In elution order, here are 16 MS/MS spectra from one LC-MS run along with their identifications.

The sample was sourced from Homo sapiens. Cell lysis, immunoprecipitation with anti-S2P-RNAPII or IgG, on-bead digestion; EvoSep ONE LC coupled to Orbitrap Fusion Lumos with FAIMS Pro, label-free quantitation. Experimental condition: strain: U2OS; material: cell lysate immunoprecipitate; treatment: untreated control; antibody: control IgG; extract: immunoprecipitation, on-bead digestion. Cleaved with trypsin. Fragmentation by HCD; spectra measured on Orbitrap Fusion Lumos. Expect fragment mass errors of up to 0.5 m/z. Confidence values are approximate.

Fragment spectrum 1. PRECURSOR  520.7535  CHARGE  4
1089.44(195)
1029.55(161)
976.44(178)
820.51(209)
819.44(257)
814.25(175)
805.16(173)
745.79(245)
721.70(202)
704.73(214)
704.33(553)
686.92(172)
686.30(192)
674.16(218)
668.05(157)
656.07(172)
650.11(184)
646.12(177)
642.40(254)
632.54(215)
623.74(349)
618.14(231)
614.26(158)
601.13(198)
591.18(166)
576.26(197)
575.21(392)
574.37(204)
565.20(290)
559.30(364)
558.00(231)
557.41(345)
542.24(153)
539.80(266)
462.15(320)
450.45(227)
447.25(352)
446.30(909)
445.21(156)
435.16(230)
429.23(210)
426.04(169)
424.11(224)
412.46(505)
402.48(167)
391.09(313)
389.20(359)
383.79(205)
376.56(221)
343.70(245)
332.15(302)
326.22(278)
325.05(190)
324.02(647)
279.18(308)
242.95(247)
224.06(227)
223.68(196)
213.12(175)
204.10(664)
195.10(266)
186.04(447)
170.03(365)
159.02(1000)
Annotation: y_2 (204.10); y_3 (332.15); y_4 (389.20); y_4++ (195.10); y_5 (446.30); y_5++ (223.68); y_6 (575.21); y_7 (704.33); y_14++ (745.79); b_2 (324.02); b_7 (976.44); b_10++ (632.54); y_2-H2O (186.04); y_5-NH3 (429.23); y_7-H2O (686.30); b_8-H2O (1089.44); imm W (159.02); y_5 isotope (447.25); y_6 isotope (576.26)
Best match: WHHEEEKMGVLEEGGKGK (0.99)
Monoisotopic mass: 2078.9844 Da | Error: +0.2 ppm | Intensity explained: 42% | Species: Homo sapiens | Observed mass: 2078.985 Da | Stretches of unproven order: W1-H2, H3-E4, E5-K7, M8-V10, G17-K18

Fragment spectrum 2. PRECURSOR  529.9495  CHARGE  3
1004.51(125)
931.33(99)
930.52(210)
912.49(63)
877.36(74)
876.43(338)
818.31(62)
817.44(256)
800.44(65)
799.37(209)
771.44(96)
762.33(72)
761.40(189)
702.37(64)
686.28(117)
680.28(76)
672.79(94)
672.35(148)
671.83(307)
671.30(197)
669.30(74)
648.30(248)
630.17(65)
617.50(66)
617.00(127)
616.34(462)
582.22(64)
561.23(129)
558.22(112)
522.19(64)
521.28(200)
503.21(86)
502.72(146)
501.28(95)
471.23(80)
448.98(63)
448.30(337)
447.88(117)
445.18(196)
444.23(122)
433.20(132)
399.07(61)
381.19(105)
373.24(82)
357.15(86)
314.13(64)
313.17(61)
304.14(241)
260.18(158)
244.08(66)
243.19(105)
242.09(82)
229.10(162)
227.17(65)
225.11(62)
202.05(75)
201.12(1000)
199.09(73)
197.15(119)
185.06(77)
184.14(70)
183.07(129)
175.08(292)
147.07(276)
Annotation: y_1 (175.08); y_2 (304.14); y_3 (433.20); y_4 (561.23); y_5 (648.30); y_6 (761.40); y_6++ (381.19); y_7 (876.43); y_8 (1004.51); y_8++ (502.72); y_9+++ (373.24); y_11++ (616.34); y_12++ (680.28); b_2 (229.10); b_3 (357.15); b_5 (471.23); y_12-H2O++ (671.30); a_2 (201.12); y_6 isotope (762.33); y_7 isotope (877.36)
Best match: DLQGGIKDLSKEER (0.99)
Monoisotopic mass: 1586.8264 Da | Error: +0.2 ppm | Intensity explained: 45% | Species: Homo sapiens | Observed mass: 1586.827 Da | Stretches of unproven order: D1-L2

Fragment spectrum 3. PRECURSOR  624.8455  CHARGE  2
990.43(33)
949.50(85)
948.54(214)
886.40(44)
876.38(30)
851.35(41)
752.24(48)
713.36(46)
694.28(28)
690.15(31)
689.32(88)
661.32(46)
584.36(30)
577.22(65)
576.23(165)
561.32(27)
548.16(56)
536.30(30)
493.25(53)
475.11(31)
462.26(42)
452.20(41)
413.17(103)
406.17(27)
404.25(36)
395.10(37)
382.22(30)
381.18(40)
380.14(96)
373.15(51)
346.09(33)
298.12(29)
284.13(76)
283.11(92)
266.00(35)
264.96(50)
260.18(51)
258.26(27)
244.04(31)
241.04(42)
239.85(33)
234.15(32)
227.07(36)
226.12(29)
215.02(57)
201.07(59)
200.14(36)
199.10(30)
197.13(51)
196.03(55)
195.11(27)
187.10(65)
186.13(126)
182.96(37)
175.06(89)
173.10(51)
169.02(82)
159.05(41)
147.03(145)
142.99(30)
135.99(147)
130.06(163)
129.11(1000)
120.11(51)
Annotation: y_1 (147.03); y_2 (260.18); y_3 (373.15); y_4 (536.30); y_7 (851.35); y_8 (948.54); b_2 (173.10); b_6 (584.36); b_7 (713.36); b_8 (876.38); y_1-H2O (129.11); b_3-H2O (283.11); b_4-H2O (380.14); imm Y (135.99); y_8 isotope (949.50)
Best match: DGKPVSEYIIK (0.99)
Monoisotopic mass: 1247.6762 Da | Error: +0.2 ppm | Intensity explained: 45% | Species: Homo sapiens | Observed mass: 1247.676 Da | Stretches of unproven order: D1-G2, V5-S6

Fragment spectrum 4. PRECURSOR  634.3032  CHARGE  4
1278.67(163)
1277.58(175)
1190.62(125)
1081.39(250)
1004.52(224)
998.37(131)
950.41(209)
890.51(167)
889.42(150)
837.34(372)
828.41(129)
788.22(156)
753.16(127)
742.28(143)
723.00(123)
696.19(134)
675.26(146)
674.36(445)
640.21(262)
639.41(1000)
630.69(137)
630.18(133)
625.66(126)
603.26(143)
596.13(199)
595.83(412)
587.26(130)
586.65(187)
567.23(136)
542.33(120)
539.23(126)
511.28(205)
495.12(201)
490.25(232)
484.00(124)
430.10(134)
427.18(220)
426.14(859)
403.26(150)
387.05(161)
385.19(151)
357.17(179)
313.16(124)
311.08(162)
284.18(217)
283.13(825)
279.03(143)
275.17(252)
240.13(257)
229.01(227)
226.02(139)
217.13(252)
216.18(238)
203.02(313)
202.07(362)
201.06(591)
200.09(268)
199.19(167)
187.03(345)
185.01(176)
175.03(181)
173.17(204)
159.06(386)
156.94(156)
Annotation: y_2 (275.17); y_3 (403.26); y_4 (490.25); y_5 (603.26); y_6 (674.36); y_8 (889.42); y_9 (1004.52); y_10++ (567.23); y_11 (1190.62); y_11++ (595.83); y_12 (1277.58); y_12++ (639.41); y_13++ (696.19); y_14++ (753.16); y_19++ (998.37); y_21+++ (742.28); b_2 (311.08); b_3 (426.14); b_4 (539.23); b_7 (828.41); y_3-H2O (385.19); a_2 (283.13); b_3 isotope (427.18); y_6 isotope (675.26); y_12 isotope (1278.67)
Best match: FYDLSDSDSNLSGEDSKALSQKK (0.99)
Monoisotopic mass: 2533.1820 Da | Error: +0.7 ppm | Intensity explained: 45% | Species: Homo sapiens | Observed mass: 2533.184 Da | Stretches of unproven order: F1-Y2, S5-S7, D8-S9, S16-K17

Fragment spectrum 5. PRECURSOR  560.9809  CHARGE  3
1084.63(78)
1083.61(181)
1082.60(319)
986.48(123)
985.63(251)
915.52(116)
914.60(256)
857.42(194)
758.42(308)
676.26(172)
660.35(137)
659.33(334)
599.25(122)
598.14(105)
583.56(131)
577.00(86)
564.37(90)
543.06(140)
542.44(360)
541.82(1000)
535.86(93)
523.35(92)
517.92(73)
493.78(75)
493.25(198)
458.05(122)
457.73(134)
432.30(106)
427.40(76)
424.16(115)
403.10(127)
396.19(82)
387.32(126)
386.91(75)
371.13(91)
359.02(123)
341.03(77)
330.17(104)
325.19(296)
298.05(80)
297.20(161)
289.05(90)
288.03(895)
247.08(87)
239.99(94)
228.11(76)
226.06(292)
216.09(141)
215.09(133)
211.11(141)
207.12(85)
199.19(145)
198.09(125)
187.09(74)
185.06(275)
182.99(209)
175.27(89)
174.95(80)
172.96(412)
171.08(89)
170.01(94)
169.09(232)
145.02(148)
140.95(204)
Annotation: y_1 (174.95); y_5 (659.33); y_5++ (330.17); y_6 (758.42); y_7 (857.42); y_8 (914.60); y_8++ (457.73); y_9 (985.63); y_9++ (493.25); y_10 (1082.60); y_10++ (541.82); b_2 (172.96); b_3 (288.03); b_6 (599.25); a_2 (145.02); y_3 or y_12+++ (432.30); y_5 isotope (660.35); y_8 isotope (915.52); y_9 isotope (986.48); y_10 isotope (1083.61)
Best match: DGDVVLPAGVVVKQER (0.99)
Monoisotopic mass: 1679.9206 Da | Error: +0.1 ppm | Intensity explained: 49% | Species: Homo sapiens | Observed mass: 1679.921 Da | Stretches of unproven order: D1-G2, V4-L6, V12-E15

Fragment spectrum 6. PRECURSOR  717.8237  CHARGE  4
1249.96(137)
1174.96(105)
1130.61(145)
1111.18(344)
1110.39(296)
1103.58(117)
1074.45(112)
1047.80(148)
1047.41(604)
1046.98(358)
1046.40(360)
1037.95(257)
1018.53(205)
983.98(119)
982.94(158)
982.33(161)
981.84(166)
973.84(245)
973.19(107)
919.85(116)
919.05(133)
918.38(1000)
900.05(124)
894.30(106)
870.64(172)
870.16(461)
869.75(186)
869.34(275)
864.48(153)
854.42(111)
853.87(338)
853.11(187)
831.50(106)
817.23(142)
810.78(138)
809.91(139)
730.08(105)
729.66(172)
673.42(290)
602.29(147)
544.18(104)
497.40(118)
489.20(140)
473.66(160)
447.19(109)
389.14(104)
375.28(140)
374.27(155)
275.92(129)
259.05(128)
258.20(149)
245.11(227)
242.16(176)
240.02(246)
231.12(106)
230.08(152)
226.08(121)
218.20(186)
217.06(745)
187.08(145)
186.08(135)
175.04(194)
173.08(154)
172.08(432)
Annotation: y_1 (175.04); y_11++ (730.08); y_12++ (809.91); y_13++ (853.87); y_14++ (918.38); y_15++ (981.84); y_16++ (1046.40); y_17++ (1110.39); y_18++ (1174.96); b_2 (245.11); b_6++ (389.14); a_2 (217.06)
Best match: MIQFEKEQESC(cam)NMANIREYYER (0.90)
Monoisotopic mass: 2867.2677 Da | Error: -0.7 ppm | Intensity explained: 29% | Species: Homo sapiens | Observed mass: 2867.266 Da | Stretches of unproven order: M1-I2, Q3-F4, N12-E21

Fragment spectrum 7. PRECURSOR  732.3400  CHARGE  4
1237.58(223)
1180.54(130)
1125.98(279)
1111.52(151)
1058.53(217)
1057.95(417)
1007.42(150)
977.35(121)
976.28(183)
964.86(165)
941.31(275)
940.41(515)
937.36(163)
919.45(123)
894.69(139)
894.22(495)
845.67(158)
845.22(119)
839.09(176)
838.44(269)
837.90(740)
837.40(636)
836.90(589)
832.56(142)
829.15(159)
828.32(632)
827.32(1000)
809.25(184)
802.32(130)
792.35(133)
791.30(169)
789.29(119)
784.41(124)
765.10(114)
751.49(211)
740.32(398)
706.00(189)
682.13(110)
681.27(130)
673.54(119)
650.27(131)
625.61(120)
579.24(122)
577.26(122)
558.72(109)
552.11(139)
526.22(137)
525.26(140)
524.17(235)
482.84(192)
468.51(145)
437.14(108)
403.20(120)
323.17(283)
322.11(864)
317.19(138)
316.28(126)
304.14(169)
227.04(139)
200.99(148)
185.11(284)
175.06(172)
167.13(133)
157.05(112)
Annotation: y_1 (175.06); y_2 (322.11); y_3 (437.14); y_4 (524.17); y_6 (740.32); y_7 (827.32); y_8 (940.41); y_11 (1237.58); y_22+++ (791.30); b_8++ (482.84); b_9 (1111.52); b_11++ (650.27); b_16++ (894.22); b_17++ (937.36); y_1-H2O (157.05); y_2-H2O (304.14); b_10-H2O (1180.54); a_7 (837.40); b_15++ or y_23+++ (845.67); y_7 isotope (828.32); y_8 isotope (941.31)
Best match: YKTYHGDVFSTSSESPSIISSESDFR (0.99)
Monoisotopic mass: 2925.3305 Da | Error: +0.1 ppm | Intensity explained: 47% | Species: Homo sapiens | Observed mass: 2925.331 Da | Stretches of unproven order: Y1-Y4, H5-V8, S10-T11, S12-S15, S21-E22

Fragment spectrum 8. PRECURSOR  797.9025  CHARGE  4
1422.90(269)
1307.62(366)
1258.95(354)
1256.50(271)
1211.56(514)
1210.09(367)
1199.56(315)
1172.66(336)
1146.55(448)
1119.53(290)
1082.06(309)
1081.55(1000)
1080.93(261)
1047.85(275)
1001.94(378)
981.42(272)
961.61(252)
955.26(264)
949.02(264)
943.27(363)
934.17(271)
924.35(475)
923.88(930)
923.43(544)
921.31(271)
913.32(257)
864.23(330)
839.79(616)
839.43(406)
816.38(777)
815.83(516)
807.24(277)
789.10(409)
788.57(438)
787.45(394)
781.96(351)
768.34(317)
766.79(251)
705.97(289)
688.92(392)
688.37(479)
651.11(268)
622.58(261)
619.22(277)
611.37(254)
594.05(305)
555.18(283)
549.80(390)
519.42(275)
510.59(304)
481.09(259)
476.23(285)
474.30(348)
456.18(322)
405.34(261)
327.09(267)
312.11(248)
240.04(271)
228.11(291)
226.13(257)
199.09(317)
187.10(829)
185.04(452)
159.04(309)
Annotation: y_11++ (688.37); y_13++ (787.45); y_14++ (816.38); y_16++ (923.88); y_17++ (981.42); y_19++ (1080.93); y_21++ (1210.09); y_22+++ (839.43); y_25++ (1422.90); y_25+++ (949.02); b_2 (187.10); b_3-H2O (226.13); b_4-H2O (327.09); a_2 (159.04)
Best match: VSGTLDTPEKTVDSQGPTPVC(cam)TPTFLERR (0.90)
Monoisotopic mass: 3187.5819 Da | Error: -0.3 ppm | Intensity explained: 26% | Species: Homo sapiens | Observed mass: 3187.581 Da | Stretches of unproven order: V1-S2, G3-T4, L5-T7, E9-K10, T11-V12, S14-Q15, P17-T18, P19-R29

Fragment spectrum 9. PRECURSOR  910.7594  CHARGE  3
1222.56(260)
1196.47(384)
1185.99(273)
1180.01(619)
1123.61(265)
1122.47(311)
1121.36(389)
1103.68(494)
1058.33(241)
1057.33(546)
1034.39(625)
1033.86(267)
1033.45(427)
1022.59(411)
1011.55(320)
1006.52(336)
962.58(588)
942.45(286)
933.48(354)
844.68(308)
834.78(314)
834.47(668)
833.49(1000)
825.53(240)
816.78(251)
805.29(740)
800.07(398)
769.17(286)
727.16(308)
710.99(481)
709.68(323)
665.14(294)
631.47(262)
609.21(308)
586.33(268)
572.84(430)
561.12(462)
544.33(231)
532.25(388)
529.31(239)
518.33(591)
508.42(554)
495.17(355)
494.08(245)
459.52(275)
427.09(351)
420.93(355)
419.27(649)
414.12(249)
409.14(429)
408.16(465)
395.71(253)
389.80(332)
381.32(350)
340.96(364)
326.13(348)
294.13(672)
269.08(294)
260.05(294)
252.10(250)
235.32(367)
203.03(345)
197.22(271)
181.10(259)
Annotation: y_2 (294.13); y_4 (508.42); y_7 (833.49); y_8 (962.58); y_9 (1033.45); y_10 (1196.47); y_14++ (805.29); b_2 (197.22); b_4 (381.32); b_5 (518.33); b_5++ (260.05); b_9 (1006.52); b_10 (1121.36); b_13++ (710.99); y_7 isotope (834.47); b_10 isotope (1122.47)
Best match: VPLAHPEDM(ox)DPSDNYAEPIDTIFK (0.98)
Monoisotopic mass: 2729.2531 Da | Error: +1.2 ppm | Intensity explained: 33% | Species: Homo sapiens | Observed mass: 2729.256 Da | Stretches of unproven order: V1-P2, L3-A4, P6-M9, P11-D13, P18-D20, T21-I22, F23-K24

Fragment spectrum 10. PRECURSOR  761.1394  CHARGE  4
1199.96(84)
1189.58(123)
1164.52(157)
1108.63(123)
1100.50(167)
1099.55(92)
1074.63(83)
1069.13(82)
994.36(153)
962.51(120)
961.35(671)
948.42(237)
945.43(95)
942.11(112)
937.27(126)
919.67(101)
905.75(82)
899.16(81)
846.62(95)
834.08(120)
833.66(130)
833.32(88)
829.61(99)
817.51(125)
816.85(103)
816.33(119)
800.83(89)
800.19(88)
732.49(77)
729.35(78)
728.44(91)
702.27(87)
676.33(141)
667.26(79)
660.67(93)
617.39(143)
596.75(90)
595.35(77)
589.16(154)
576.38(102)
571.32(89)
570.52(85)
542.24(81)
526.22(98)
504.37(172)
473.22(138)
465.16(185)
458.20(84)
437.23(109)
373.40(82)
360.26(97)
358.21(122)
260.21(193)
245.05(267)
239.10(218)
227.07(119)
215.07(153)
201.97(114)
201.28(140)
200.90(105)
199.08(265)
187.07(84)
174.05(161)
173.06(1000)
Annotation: y_5 (576.38); y_7 (817.51); y_8 (948.42); y_10 (1189.58); y_12++ (728.44); y_16++ (961.35); y_18++ (1099.55); y_21+++ (833.66); b_2 (201.28); y_4-NH3 (458.20); b_5-H2O (526.22); a_2 (173.06)
Best match: SLEDVTAEYIHKAEHEKLMQLTNVSR (0.90)
Monoisotopic mass: 3040.5288 Da | Error: -0.1 ppm | Intensity explained: 32% | Species: Homo sapiens | Observed mass: 3040.528 Da | Stretches of unproven order: S1-L2, E3-V5, T6-E8, Y9-I10, H11-E14, H15-E16, K17-L18, Q20-L21, T22-R26

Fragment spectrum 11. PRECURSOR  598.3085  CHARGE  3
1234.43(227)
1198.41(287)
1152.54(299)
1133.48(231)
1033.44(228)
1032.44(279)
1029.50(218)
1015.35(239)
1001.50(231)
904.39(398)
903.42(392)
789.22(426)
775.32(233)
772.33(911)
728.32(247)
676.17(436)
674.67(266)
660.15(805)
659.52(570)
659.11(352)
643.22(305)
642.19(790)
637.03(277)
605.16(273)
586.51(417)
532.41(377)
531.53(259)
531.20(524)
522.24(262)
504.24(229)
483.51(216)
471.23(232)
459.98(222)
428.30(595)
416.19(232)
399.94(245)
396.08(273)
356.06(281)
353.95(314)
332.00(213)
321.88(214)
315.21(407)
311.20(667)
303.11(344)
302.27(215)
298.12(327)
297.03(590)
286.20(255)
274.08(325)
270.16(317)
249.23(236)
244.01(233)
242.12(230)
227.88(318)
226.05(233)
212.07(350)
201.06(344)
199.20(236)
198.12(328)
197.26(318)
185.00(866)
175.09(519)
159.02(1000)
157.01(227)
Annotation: y_1 (175.09); y_2 (303.11); y_3 (416.19); y_4 (531.20); y_6 (772.33); y_7 (903.42); y_8 (1032.44); y_9 (1133.48); y_10 (1234.43); y_11++ (674.67); b_2 (159.02); b_7 (660.15); y_1-H2O (157.01); y_8 isotope (1033.44)
Best match: SASSLITTEMLQDIQR (0.99)
Monoisotopic mass: 1791.9037 Da | Error: +0.0 ppm | Intensity explained: 27% | Species: Homo sapiens | Observed mass: 1791.904 Da | Stretches of unproven order: S1-A2, S3-L5, L11-Q12

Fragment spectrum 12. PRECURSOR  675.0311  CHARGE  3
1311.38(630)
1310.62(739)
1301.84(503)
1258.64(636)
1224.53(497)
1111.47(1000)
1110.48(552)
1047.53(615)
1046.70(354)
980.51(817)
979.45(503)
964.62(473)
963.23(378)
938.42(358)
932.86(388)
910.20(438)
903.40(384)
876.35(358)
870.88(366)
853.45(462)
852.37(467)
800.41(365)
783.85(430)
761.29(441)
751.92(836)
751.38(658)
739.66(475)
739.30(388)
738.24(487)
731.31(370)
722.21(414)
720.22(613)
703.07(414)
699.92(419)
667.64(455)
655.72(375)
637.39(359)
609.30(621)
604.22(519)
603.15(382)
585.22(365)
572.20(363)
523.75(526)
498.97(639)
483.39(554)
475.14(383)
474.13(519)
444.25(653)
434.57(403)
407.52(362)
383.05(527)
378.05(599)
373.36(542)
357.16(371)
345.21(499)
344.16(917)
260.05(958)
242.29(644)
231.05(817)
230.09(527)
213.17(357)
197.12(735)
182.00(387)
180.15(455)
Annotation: y_2 (260.05); y_3 (373.36); y_5 (603.15); y_8 (979.45); y_9 (1110.48); y_11 (1310.62); y_11++ (655.72); y_12++ (720.22); b_3 (357.16); b_5 (585.22); b_7 (800.41); b_13++ (761.29); b_2 or y_2-H2O (242.29); b_11++ or y_16+++ (637.39)
Best match: LKDDIKSIMDNFTEIIK (0.99)
Monoisotopic mass: 2022.0707 Da | Error: +0.4 ppm | Intensity explained: 22% | Species: Homo sapiens | Observed mass: 2022.071 Da | Stretches of unproven order: L1-D3, D4-I5, D10-F12, I16-K17

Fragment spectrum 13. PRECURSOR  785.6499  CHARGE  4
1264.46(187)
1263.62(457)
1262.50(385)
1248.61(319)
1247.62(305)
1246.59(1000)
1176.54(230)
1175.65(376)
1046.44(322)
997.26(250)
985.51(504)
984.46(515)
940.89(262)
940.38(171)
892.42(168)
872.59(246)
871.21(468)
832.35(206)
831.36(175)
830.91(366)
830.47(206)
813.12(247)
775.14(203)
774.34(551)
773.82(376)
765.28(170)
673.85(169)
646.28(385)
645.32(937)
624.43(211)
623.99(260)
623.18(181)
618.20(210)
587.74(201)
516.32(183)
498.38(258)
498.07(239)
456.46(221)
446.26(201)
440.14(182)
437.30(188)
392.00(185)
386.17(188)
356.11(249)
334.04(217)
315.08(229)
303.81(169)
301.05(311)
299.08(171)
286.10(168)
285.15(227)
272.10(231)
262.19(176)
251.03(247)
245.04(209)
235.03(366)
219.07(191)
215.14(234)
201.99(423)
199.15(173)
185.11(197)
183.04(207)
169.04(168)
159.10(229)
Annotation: y_4 (446.26); y_7 (832.35); y_9 (1046.44); y_10 (1175.65); y_11 (1246.59); y_11++ (623.99); y_14++ (774.34); y_15++ (830.91); y_18++ (997.26); y_22++ (1248.61); b_5 (498.38); b_6 (645.32); b_8 (871.21); b_9 (984.46); b_11 (1262.50); b_3-H2O (272.10); a_3 (262.19); b_6 isotope (646.28); y_10 isotope (1176.54); y_11 isotope (1247.62)
Best match: AAFAHFPELYDFALSNVAEVDTRESLVK (0.99)
Monoisotopic mass: 3138.5662 Da | Error: +1.4 ppm | Intensity explained: 43% | Species: Homo sapiens | Observed mass: 3138.570 Da | Stretches of unproven order: A1-H5, P7-E8, F12-A13, S15-V17, V20-D21, T22-E24, S25-K28

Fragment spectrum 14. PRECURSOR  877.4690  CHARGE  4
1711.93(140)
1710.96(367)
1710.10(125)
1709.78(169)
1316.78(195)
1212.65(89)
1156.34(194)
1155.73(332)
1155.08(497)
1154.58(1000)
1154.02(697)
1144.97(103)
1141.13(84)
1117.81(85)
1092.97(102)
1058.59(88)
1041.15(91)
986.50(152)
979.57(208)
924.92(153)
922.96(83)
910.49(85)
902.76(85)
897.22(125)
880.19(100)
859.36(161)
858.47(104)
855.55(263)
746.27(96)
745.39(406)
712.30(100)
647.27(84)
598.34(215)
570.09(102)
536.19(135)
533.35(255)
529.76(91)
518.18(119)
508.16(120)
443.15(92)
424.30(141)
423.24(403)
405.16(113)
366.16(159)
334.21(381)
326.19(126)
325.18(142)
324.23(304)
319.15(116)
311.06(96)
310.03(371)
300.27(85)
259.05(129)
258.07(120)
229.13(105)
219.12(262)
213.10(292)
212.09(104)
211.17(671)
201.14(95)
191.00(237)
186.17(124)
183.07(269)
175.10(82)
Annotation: y_1 (175.10); y_3 (405.16); y_4 (533.35); y_6 (745.39); y_7 (858.47); y_8 (986.50); y_15++ (855.55); y_20++ (1154.58); b_2 (219.12); b_3 (366.16); b_2-H2O (201.14); b_6-H2O (647.27); b_8-H2O (859.36); y_6 isotope (746.27)
Best match: AFFADLPDPLIPYSLHPELLEAAKIPDKTER (0.90)
Monoisotopic mass: 3505.8497 Da | Error: -0.8 ppm | Intensity explained: 26% | Species: Homo sapiens | Observed mass: 3505.847 Da | Stretches of unproven order: A1-F2, A4-I11, P12-H16, P17-A23, P26-D27, T29-E30

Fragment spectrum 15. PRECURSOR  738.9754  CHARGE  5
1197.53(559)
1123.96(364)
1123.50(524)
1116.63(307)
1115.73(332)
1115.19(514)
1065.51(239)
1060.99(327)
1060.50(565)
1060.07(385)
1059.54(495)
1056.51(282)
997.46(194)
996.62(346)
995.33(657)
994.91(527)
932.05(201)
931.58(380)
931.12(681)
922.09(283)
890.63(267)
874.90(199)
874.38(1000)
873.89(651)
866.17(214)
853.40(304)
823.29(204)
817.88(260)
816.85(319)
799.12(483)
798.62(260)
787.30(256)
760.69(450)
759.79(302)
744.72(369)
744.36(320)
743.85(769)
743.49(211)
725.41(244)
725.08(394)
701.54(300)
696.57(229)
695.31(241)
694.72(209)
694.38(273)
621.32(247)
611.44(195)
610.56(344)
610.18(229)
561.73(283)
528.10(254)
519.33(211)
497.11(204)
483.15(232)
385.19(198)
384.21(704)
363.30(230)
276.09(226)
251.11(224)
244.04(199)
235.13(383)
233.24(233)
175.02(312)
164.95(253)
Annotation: y_1 (175.02); y_11++ (694.38); y_16++ (995.33); y_17++ (1059.54); y_18++ (1123.50); y_19++ (1197.53); y_19+++ (798.62); b_3 (384.21); b_4 (497.11); b_5 (610.56); b_6 (725.41); b_6++ (363.30); b_7 (853.40); b_13++ (787.30); y_6-H2O (696.57); b_3 isotope (385.19)
Best match: FVHLLDQSDQDFQEELDLMKMREEVITLIR (0.99)
Monoisotopic mass: 3689.8433 Da | Error: -0.7 ppm | Intensity explained: 26% | Species: Homo sapiens | Observed mass: 3689.841 Da | Stretches of unproven order: F1-H3, S8-D11, E15-M19, K20-I29

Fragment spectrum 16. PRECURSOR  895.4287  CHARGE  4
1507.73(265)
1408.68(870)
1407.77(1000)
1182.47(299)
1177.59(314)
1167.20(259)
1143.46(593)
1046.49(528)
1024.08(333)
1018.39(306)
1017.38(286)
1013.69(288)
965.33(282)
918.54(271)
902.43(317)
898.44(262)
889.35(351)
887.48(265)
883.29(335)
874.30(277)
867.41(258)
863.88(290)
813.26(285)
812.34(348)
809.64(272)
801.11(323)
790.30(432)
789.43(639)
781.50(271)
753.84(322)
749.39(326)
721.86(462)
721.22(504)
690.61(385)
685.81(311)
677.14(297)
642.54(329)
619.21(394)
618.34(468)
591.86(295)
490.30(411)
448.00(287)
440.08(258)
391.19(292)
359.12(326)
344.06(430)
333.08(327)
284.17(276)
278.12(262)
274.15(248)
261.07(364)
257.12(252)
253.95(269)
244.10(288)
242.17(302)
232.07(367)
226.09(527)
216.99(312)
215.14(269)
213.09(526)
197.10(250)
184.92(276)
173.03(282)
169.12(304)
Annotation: y_2 (278.12); y_3 (391.19); y_4 (490.30); y_5 (618.34); y_9 (1046.49); y_10 (1177.59); y_12 (1407.77); y_13++ (753.84); y_14++ (789.43); y_23+++ (867.41); b_13++ (721.22); b_7-H2O (749.39); y_12 isotope (1408.68)
Best match: GIKPQKDPDMAMEIC(cam)ATDAVDDMEEGLKVLMK (0.90)
Monoisotopic mass: 3577.6846 Da | Error: +0.3 ppm | Intensity explained: 27% | Species: Homo sapiens | Observed mass: 3577.686 Da | Stretches of unproven order: G1-D9, M10-E13, I14-D18, E24-L27, M31-K32